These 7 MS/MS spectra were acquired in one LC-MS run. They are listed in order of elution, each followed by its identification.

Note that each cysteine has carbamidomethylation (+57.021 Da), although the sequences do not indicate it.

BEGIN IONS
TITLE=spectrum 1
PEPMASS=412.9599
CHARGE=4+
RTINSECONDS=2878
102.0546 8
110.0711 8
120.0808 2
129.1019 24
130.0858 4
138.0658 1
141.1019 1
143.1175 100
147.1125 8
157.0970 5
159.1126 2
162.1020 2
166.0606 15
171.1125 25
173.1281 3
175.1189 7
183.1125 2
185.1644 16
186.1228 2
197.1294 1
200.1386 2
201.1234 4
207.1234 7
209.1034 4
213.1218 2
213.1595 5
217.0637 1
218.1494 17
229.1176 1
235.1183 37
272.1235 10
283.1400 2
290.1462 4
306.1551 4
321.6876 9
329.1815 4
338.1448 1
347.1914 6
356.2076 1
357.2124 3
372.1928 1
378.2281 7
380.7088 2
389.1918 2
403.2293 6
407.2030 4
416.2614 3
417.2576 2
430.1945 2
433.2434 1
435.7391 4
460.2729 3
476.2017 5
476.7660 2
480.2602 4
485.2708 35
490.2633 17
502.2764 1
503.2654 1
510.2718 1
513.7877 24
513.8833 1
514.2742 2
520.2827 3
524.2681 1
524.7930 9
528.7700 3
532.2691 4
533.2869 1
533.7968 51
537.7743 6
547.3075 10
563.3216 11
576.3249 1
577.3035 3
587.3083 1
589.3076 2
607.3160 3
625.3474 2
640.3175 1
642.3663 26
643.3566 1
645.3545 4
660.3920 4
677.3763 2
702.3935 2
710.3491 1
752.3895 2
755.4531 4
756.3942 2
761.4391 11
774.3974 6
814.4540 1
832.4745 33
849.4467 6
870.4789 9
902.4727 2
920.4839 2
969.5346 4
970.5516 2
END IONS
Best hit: KSMEVDGKEIEIDR (confidence 90%)
Modifications: none; Intensity explained: 7%; Observed mass: 1647.810 Da; Residues the ladder does not order: K1-E4, G7-K8
Peak assignments: y1+ (175.1189); y2+ (290.1462); y3+ (403.2293); y4+ (532.2691); y5+ (645.3545); y6+ (774.3974); y8++ (480.2602); y9++ (537.7743); y10++ (587.3083); y6-H2O+ (756.3942); y9-H2O++ (528.7700); Imm-E (102.0546)
Probable second peptide in the scan: AVPHATLSIEAK/3 at m/z 412.90, with y1+ (147.1125); b2+ (171.1125); y2+ (218.1494); y3+ (347.1914); y4+ (460.2729); y5+ (547.3075); y6+ (660.3920); y7+ (761.4391); y8+ (832.4745); y9+ (969.5346)

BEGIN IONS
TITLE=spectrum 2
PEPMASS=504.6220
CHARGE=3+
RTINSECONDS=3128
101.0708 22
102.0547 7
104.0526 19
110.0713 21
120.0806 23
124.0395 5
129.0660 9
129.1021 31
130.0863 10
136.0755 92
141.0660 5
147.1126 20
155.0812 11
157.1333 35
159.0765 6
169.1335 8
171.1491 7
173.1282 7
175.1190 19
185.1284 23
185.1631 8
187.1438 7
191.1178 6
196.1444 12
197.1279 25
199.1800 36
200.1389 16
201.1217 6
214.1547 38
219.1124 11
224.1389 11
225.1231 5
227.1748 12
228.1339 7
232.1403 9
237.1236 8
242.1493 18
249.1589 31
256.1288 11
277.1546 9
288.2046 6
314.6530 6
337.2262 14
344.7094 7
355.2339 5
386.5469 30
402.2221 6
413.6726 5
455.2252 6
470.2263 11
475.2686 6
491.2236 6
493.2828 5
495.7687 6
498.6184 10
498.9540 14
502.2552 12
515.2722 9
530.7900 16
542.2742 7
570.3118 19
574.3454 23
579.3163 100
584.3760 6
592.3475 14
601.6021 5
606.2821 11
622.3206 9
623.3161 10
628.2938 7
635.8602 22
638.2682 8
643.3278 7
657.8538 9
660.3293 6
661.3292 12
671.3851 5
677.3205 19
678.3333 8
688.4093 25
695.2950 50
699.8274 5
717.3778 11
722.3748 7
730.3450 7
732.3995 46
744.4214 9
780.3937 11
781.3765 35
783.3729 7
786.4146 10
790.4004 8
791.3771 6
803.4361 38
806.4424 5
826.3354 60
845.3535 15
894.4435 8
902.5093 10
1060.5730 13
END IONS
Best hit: QILPGTVDNASLRK (confidence 99%)
Modifications: none; Intensity explained: 36%; Observed mass: 1510.844 Da; Residues the ladder does not order: Q1-I2, G5-T6, N9-R13
Peak assignments: y1+ (147.1126); y6+ (688.4093); y6++ (344.7094); y7+ (803.4361); y7++ (402.2221); y8+ (902.5093); y10+ (1060.5730); y10++ (530.7900); y11++ (579.3163); y11+++ (386.5469); y12++ (635.8602); b2+ (242.1493); b3+ (355.2339); y1-H2O+ (129.1021); y1-NH3+ (130.0863); y3-NH3++ (200.1389); y6-NH3+ (671.3851); y7-NH3+ (786.4146); y11-H2O++ (570.3118); b2-H2O+ (224.1389); b2-NH3+ (225.1231); b3-H2O+ (337.2262); b6-H2O+ (592.3475); b8-H2O+ (806.4424); a1+ (101.0708); a2+ (214.1547); precursor-H2O+++ (498.6184); internal PGT (256.1288); internal PGTVD (470.2263); precursor-H2O+++ isotope (498.9540)

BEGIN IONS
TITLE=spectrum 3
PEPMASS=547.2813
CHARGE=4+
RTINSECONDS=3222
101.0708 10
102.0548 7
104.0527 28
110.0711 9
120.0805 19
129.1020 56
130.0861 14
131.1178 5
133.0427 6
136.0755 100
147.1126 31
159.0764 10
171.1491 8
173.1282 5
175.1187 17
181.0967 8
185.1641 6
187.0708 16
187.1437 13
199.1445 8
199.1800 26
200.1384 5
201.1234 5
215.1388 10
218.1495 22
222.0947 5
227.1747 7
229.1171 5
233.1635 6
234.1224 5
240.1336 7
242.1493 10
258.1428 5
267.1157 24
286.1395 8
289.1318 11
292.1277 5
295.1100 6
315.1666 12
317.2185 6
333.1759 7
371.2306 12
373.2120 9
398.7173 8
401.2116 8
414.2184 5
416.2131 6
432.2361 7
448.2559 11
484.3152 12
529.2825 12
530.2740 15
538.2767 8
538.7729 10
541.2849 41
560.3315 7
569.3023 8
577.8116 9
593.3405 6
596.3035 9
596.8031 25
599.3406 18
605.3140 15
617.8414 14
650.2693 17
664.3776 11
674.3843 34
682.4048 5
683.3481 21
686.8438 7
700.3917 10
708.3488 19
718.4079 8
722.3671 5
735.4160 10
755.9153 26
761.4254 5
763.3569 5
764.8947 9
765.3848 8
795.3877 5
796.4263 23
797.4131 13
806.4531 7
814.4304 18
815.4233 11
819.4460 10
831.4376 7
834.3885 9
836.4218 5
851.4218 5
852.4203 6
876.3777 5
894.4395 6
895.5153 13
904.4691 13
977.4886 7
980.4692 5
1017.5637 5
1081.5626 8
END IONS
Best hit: KEILDTNYQGEVINHDVAK (confidence 99%)
Modifications: none; Intensity explained: 46%; Observed mass: 2185.096 Da; Residues the ladder does not order: K1-E2, G10-E11, H15-D16
Peak assignments: y1+ (147.1126); y2+ (218.1495); y3+ (317.2185); y5+ (569.3023); y6+ (683.3481); y7+ (796.4263); y7++ (398.7173); y8++ (448.2559); y10+ (1081.5626); y10++ (541.2849); y11++ (605.3140); y12++ (686.8438); b2+ (258.1428); b3+ (371.2306); b4+ (484.3152); b5+ (599.3406); b6+ (700.3917); b7+ (814.4304); b8+ (977.4886); y1-H2O+ (129.1020); y1-NH3+ (130.0861); y2-H2O+ (200.1384); y2-NH3+ (201.1234); y6-H2O++ (333.1759); y11-H2O++ (596.3035); y11-NH3++ (596.8031); b2-H2O+ (240.1336); b7-NH3+ (797.4131); internal GEV (286.1395); Imm-Q (101.0708); Imm-E (102.0548); Imm-H (110.0711); Imm-Y (136.0755)

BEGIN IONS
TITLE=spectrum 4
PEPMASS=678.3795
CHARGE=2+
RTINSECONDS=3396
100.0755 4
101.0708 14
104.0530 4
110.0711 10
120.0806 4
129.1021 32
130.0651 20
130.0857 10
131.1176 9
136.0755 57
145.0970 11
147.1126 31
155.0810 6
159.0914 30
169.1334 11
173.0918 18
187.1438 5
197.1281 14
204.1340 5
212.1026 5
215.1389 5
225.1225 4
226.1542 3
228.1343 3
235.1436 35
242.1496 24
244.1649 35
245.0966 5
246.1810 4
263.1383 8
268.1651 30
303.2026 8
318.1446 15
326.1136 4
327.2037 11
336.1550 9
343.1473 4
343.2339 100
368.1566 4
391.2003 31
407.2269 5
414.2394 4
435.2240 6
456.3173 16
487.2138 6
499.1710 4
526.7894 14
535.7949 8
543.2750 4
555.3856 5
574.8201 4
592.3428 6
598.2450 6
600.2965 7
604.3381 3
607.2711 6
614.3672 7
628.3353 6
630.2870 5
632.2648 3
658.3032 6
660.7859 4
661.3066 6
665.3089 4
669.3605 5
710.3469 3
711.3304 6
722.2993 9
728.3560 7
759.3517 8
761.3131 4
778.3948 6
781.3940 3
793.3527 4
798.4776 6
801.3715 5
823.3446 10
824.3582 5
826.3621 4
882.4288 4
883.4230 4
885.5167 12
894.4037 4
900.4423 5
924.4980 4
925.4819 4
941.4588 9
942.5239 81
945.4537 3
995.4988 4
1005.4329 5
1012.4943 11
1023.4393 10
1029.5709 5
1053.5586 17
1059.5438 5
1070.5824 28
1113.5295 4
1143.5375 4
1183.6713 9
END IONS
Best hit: ATLQGSNEVIPVK (confidence 99%)
Modifications: none; Intensity explained: 47%; Observed mass: 1354.744 Da; Residues the ladder does not order: A1-T2, G5-S6, N7-E8
Peak assignments: y1+ (147.1126); y2+ (246.1810); y3+ (343.2339); y4+ (456.3173); y5+ (555.3856); y7+ (798.4776); y9+ (942.5239); y10+ (1070.5824); y10++ (535.7949); y11+ (1183.6713); y11++ (592.3428); b2+ (173.0918); b8+ (801.3715); b9+ (900.4423); y1-H2O+ (129.1021); y1-NH3+ (130.0857); y10-NH3+ (1053.5586); y10-H2O++ (526.7894); b2-H2O+ (155.0810); b3-H2O+ (268.1651); b9-H2O+ (882.4288); b9-NH3+ (883.4230); a2+ (145.0970); internal PV-CO (169.1334); internal TL-CO (187.1438); internal PV (197.1281); internal TL (215.1389); internal LQ (242.1496); Imm-Q (101.0708)
Probable second peptide in the scan: YVETHYTEWTDTDPM(+15.99)K/3 at m/z 677.96, with b2+ (263.1383); y3+ (391.2003); y5+ (607.2711); b5+ (630.2870); y6+ (722.2993); b6+ (793.3527); y7+ (823.3446); b7+ (894.4037); b8+ (1023.4393)

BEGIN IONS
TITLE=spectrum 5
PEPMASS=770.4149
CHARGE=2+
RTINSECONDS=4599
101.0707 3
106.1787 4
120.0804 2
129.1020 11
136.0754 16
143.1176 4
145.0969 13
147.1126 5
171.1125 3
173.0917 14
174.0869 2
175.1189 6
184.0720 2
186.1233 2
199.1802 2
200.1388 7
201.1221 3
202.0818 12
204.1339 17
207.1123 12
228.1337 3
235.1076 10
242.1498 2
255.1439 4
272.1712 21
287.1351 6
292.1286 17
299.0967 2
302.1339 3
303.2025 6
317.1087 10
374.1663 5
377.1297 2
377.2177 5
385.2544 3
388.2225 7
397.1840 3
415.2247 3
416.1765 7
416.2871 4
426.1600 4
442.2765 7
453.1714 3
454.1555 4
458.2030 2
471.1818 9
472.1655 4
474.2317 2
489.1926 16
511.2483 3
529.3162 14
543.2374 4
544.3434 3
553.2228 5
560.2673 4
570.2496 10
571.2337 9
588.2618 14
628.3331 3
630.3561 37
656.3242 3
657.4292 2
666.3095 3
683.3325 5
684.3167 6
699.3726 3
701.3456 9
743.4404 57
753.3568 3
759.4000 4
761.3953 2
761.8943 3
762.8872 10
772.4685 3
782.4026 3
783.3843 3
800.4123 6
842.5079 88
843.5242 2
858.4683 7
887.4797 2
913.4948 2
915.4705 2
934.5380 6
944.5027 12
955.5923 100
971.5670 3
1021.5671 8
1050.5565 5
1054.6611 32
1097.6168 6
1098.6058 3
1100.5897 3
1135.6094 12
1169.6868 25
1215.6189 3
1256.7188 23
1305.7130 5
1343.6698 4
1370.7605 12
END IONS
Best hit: YAGLNSYNLQLVGK (confidence 90%)
Modifications: none; Intensity explained: 16%; Observed mass: 1538.815 Da; Residues the ladder does not order: Y1-A2, Y7-N8
Peak assignments: y1+ (147.1126); y2+ (204.1339); y3+ (303.2025); y4+ (416.2871); y5+ (544.3434); y6+ (657.4292); y8+ (934.5380); y9+ (1021.5671); y10+ (1135.6094); y12+ (1305.7130); b2+ (235.1076); b3+ (292.1286); y1-H2O+ (129.1020); y2-H2O+ (186.1233); a2+ (207.1123); precursor-NH3++ (761.8943); Imm-Q (101.0707); Imm-Y (136.0754)

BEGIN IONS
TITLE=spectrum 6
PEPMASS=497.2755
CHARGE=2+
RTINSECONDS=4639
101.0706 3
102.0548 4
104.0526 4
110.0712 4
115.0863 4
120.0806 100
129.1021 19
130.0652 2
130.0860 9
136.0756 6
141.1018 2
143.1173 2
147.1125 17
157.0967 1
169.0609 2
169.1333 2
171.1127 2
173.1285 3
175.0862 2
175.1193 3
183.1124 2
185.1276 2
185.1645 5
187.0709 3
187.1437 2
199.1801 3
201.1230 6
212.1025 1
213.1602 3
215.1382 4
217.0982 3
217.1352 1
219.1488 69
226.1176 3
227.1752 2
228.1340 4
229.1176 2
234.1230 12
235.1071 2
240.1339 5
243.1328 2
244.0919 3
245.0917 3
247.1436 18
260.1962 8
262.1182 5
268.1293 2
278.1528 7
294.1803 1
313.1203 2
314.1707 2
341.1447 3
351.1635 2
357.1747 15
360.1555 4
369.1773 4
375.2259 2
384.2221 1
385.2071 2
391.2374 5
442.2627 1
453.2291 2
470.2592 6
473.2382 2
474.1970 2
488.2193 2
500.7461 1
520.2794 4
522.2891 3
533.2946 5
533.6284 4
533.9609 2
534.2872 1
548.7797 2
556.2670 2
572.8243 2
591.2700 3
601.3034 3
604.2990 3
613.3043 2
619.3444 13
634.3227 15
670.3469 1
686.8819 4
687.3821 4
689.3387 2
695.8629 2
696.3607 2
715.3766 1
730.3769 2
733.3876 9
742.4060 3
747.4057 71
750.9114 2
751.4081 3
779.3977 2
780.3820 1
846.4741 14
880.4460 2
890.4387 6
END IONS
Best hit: FVLNELMK (confidence 99%)
Modifications: none; Intensity explained: 64%; Organism: Bacteroides intestinalis; Observed mass: 992.536 Da; Residues the ladder does not order: none
Peak assignments: y1+ (147.1125); y2+ (278.1528); y3+ (391.2374); y4+ (520.2794); y5+ (634.3227); y6+ (747.4057); y7+ (846.4741); b2+ (247.1436); y1-H2O+ (129.1021); y1-NH3+ (130.0860); y6-NH3+ (730.3769); a2+ (219.1488); internal VL-CO (185.1645); internal VL (213.1602); internal EL-CO (215.1382); internal LN (228.1340); internal EL (243.1328); internal NE (244.0919); internal LNE (357.1747); internal LNEL (470.2592); internal NELM (488.2193); Imm-E (102.0548); Imm-M (104.0526); Imm-F (120.0806)
Probable second peptide in the scan: NFNPFDLK/2 at m/z 497.75, with y2+ (260.1962); b2+ (262.1182); y3+ (375.2259); y4+ (522.2891); y5+ (619.3444); y6+ (733.3876)

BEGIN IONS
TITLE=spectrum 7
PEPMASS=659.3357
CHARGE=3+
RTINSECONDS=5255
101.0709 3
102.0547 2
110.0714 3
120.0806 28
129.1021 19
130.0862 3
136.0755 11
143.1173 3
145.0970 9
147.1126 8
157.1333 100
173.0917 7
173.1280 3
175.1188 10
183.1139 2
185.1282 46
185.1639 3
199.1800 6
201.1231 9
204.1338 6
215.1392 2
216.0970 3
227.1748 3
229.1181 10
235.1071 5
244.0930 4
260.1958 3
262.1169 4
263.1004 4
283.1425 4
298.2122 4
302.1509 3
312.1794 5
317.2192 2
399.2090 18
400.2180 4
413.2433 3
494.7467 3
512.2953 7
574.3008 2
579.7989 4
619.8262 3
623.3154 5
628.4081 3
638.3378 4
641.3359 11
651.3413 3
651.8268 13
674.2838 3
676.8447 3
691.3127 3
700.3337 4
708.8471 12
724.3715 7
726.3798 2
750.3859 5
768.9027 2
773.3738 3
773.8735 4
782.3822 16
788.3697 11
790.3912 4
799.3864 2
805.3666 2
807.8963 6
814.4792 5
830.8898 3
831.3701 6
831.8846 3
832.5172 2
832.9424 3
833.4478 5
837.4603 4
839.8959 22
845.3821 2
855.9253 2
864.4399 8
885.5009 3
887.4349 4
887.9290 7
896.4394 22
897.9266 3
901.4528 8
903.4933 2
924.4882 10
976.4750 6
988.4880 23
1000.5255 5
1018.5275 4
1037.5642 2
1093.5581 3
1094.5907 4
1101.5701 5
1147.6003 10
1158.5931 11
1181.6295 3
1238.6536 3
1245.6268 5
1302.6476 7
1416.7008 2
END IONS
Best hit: AILDFNGSGLSLM(+15.99)EISHR (confidence 99%)
Modifications: oxidation on M13; Intensity explained: 73%; Observed mass: 1974.985 Da; Residues the ladder does not order: A1-I2
Peak assignments: y1+ (175.1188); y2+ (312.1794); y3+ (399.2090); y4+ (512.2953); y5+ (641.3359); y6+ (788.3697); y7+ (901.4528); y8+ (988.4880); y8++ (494.7467); y9+ (1101.5701); y10+ (1158.5931); y10++ (579.7989); y11+ (1245.6268); y11++ (623.3154); y12+ (1302.6476); y12++ (651.8268); y13+ (1416.7008); y13++ (708.8471); y14++ (782.3822); y15++ (839.8959); y16++ (896.4394); b2+ (185.1282); b3+ (298.2122); b4+ (413.2433); y6-CH4SO+ (724.3715); y7-CH4SO+ (837.4603); y8-CH4SO+ (924.4882); y10-CH4SO+ (1094.5907); y11-CH4SO+ (1181.6295); y12-CH4SO+ (1238.6536); y12-CH4SO++ (619.8262); y13-CH4SO++ (676.8447); y13-NH3++ (700.3337); y14-CH4SO++ (750.3859); y14-H2O++ (773.3738); y14-NH3++ (773.8735); y15-CH4SO++ (807.8963); y15-H2O++ (830.8898); y16-CH4SO++ (864.4399); y16-H2O++ (887.4349); y16-NH3++ (887.9290); a2+ (157.1333); internal LS-CO (173.1280); internal LS-H2O (183.1139); internal IL-CO (199.1800); internal LS (201.1231); internal IL (227.1748); internal LD (229.1181); internal DF-CO (235.1071); internal FN (262.1169); internal DF (263.1004); Imm-E (102.0547); Imm-H (110.0714); Imm-F (120.0806)

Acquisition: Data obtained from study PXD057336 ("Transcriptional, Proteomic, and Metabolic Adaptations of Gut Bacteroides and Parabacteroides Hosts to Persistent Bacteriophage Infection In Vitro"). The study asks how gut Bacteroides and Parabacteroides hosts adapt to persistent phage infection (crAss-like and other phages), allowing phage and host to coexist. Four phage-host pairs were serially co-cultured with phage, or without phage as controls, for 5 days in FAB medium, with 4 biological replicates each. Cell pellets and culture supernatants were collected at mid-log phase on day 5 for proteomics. Digestion: trypsin. Mass spectrometer: Orbitrap Exploris 480. Fragmentation method: HCD.